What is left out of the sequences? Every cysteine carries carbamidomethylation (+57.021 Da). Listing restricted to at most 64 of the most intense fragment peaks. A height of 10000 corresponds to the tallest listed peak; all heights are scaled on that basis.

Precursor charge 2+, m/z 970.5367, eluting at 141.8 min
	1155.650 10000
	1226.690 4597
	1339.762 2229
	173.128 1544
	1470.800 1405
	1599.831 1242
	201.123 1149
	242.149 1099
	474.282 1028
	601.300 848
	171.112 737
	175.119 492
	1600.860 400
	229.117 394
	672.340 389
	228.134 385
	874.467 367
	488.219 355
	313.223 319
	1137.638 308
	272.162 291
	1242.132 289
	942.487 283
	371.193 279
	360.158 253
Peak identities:
| m/z | ion |
|---|---|
| 175.119 | y1 |
| 474.282 | y3 |
| 874.467 | y7 |
| 1155.650 | y10 |
| 1226.690 | y11 |
| 1339.762 | y12 |
| 1470.800 | y13 |
| 1599.831 | y14 |
| 171.112 | b2 |
| 242.149 | b3 |
| 601.300 | b6 |
| 1137.638 | y10-H2O |
| 201.123 | internal VE-CO |
| 228.134 | internal GAV |
| 229.117 | internal VE |
| 360.158 | internal VEM |
Candidates, best first: {"IGAVEMLAPALLTADLWR": 0.99}
Modified residues: none
Bond coverage: 10 of 17
Stretches of unproven order: I1-G2, P9-L11, L12-D15, L16-W17

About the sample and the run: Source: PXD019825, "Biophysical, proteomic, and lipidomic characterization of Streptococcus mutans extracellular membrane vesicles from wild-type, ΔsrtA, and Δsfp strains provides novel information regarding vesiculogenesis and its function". Source organism: Streptococcus mutans serotype C. Sample details: material: cytoplasmic membrane; medium: Terleckyj defined medium; genotype: srtA deletion. The sample was digested using trypsin. Instrument for these spectra: Q Exactive HF.